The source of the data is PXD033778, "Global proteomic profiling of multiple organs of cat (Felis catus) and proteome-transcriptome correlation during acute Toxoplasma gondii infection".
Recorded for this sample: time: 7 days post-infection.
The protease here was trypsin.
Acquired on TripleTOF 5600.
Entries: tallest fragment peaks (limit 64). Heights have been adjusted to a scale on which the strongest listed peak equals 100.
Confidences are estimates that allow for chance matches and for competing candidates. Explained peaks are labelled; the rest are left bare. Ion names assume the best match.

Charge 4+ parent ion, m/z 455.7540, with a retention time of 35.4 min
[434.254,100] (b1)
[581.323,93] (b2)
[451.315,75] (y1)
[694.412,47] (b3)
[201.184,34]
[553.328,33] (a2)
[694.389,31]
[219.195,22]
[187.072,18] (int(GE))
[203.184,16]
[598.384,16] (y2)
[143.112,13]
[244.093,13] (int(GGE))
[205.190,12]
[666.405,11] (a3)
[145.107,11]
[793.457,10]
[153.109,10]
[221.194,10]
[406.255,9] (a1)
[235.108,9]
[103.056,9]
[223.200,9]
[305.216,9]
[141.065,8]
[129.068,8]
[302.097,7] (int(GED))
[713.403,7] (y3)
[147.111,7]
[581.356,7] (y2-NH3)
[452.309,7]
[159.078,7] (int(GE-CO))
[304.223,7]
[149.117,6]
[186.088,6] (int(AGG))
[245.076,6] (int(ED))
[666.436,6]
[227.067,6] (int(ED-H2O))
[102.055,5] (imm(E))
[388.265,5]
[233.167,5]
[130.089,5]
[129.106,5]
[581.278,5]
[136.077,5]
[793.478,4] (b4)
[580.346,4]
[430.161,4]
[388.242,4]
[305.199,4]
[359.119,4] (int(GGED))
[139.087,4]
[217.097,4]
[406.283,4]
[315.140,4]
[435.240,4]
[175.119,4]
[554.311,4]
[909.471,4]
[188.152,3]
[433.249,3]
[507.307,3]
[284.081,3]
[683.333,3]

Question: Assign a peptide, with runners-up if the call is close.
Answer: (+304.21)-EFLVAGGEDFK(+304.21), 99%

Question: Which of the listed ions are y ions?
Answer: y1, y2 and y3.

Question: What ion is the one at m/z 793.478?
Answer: The peak at m/z 793.478 comes from b4, that is, the first 4 residues (EFLV), charge 1+.

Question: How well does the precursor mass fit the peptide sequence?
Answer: Error in ppm: -5.9 (calculated m/z 455.7567).